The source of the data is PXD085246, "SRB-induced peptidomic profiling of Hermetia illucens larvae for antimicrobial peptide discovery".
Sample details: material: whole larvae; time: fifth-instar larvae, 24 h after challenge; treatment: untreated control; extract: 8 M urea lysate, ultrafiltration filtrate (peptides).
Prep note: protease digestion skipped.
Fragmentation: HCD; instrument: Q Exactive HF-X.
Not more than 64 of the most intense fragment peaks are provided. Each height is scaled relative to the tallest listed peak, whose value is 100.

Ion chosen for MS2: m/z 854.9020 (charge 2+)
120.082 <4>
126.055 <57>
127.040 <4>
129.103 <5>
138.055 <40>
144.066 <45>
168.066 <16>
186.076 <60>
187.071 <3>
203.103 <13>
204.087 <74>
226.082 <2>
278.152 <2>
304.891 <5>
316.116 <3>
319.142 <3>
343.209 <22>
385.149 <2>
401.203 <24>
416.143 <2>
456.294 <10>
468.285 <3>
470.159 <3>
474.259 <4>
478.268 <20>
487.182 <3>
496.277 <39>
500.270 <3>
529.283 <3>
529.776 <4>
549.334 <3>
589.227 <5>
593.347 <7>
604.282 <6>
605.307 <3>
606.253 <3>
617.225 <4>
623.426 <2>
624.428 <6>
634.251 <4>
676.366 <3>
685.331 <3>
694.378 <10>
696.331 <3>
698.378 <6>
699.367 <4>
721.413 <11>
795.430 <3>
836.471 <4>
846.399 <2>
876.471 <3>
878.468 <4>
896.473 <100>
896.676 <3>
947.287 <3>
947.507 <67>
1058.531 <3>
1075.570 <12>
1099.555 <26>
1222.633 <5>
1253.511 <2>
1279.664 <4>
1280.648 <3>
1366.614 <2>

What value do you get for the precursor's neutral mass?
1707.789 Da. Working: subtract the proton mass 1.00728 from the m/z, then multiply by 2.

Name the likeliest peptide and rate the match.
ADENGFQPEGAHLPRA
Posterior probability: 0.90

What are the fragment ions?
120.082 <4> imm. F
126.055 <57> unassigned
127.040 <4> unassigned
129.103 <5> unassigned
138.055 <40> unassigned
144.066 <45> unassigned
168.066 <16> unassigned
186.076 <60> unassigned
187.071 <3> b2
203.103 <13> unassigned
204.087 <74> unassigned
226.082 <2> unassigned
278.152 <2> unassigned
304.891 <5> unassigned
316.116 <3> b3
319.142 <3> internal-NGF
343.209 <22> y3
385.149 <2> unassigned
401.203 <24> unassigned
416.143 <2> internal-DENG
456.294 <10> y4
468.285 <3> unassigned
470.159 <3> b5-NH3
474.259 <4> y9++
478.268 <20> unassigned
487.182 <3> b5
496.277 <39> unassigned
500.270 <3> unassigned
529.283 <3> y10-H2O++
529.776 <4> y10-NH3++
549.334 <3> unassigned
589.227 <5> unassigned
593.347 <7> y5
604.282 <6> unassigned
605.307 <3> internal-PEGAHL
606.253 <3> a6
617.225 <4> b6-NH3
623.426 <2> unassigned
624.428 <6> unassigned
634.251 <4> b6
676.366 <3> unassigned
685.331 <3> unassigned
694.378 <10> unassigned
696.331 <3> unassigned
698.378 <6> unassigned
699.367 <4> unassigned
721.413 <11> y7
795.430 <3> unassigned
836.471 <4> unassigned
846.399 <2> precursor-NH3++
876.471 <3> unassigned
878.468 <4> unassigned
896.473 <100> unassigned
896.676 <3> unassigned
947.287 <3> unassigned
947.507 <67> y9
1058.531 <3> y10-NH3
1075.570 <12> y10
1099.555 <26> unassigned
1222.633 <5> y11
1253.511 <2> b12
1279.664 <4> y12
1280.648 <3> unassigned
1366.614 <2> b13

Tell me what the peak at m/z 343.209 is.
What appears at m/z 343.209 is y3, namely the last 3 residues (PRA), charge 1+.